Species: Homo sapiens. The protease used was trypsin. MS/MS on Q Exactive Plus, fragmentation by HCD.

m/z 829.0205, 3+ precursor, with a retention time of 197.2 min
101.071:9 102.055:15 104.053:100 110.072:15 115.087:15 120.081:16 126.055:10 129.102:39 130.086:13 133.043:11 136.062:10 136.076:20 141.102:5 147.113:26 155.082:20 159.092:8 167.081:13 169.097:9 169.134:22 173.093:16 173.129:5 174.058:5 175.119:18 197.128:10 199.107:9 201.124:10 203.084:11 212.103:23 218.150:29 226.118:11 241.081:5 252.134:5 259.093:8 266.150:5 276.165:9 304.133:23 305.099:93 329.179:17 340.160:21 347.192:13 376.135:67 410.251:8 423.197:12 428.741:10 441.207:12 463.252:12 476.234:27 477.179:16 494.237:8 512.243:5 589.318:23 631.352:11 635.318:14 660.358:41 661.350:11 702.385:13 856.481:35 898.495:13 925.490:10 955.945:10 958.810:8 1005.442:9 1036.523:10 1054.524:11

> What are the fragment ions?
y1 = 147.113; y2 = 218.150; y3 = 347.192; y4 = 476.234; y5 = 589.318; y6 = 660.358; y8 = 856.481; y8²⁺ = 428.741; y9²⁺ = 512.243; b1 = 174.058; b2 = 305.099; b3 = 376.135; b4 = 477.179; y1-H2O = 129.102; y1-NH3 = 130.086; y2-NH3 = 201.124; y3-H2O = 329.179; y9-H3PO4 = 925.490; y9-H3PO4²⁺ = 463.252; y18-H3PO4²⁺ = 955.945; internal-AT-H2O = 155.082; internal-PV-CO = 169.134; internal-AT = 173.093; internal-PV = 197.128; internal-TP = 199.107; internal-MA = 203.084; internal-PN = 212.103; internal-EE-H2O = 241.081; internal-EE = 259.093; internal-MAT = 304.133; internal-PNQ = 340.160; internal-TPNQ = 441.207; imm Q = 101.071; imm E = 102.055; imm M = 104.053; imm C(cam) = 133.043

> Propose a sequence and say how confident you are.
[+42.0106]-MMATPNQTAC[+57.0215]NAES[+79.9663]PVALEEAK (99%)

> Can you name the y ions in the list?
y1, y2, y3, y4, y5, y6, y8 and y9.

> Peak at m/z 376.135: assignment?
m/z 376.135 is due to b3, that is, the first 3 residues (MMA), charge 1+.

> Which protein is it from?
Protein HEXIM2 (HEXIM2, Q96MH2), residues 1 to 22.

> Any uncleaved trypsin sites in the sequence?
None present.